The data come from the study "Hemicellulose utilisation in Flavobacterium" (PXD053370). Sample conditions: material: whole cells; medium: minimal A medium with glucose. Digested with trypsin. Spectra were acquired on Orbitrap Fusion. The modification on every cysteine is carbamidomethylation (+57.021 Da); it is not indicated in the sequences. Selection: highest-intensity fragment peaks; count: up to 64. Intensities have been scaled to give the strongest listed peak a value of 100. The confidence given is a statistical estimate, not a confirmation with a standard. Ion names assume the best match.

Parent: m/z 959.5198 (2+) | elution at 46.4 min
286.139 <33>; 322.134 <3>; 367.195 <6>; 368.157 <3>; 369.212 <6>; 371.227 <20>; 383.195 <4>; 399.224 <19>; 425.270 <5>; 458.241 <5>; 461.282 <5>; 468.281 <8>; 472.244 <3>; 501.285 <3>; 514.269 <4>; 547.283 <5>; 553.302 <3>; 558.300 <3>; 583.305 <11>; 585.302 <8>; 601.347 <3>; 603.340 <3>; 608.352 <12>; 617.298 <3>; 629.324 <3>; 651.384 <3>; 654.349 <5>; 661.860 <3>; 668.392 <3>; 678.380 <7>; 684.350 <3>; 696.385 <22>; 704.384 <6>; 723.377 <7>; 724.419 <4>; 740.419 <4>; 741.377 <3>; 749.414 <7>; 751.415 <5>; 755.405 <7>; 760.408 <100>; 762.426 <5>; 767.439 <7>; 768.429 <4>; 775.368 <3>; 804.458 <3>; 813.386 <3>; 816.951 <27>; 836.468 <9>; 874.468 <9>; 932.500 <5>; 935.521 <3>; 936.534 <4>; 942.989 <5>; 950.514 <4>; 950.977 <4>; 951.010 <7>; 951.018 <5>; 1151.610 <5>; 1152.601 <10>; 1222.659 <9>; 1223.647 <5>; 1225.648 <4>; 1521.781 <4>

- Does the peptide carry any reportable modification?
  No modification to report.

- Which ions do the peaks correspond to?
  760.408 = y13^2+; 286.139 = b3; 816.951 = y14^2+; 696.385 = b7; 371.227 = a4; 399.224 = b4; 608.352 = y4; 1222.659 = y10; 874.468 = y15^2+; 836.468 = y6; 951.010 = p-NH3^2+; 723.377 = y5; 678.380 = b7-H2O; 767.439 = b8; 749.414 = b8-H2O; 369.212 = internal-PTVA; 751.415 = y13-H2O^2+; 461.282 = y3; 951.018 = p-H2O^2+ M+1; 1151.610 = y9; 950.514 = p-H2O^2+; 935.521 = y7; 668.392 = a7

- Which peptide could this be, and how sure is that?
  GLDLPTVASEVLDFWKK (confidence 0.99)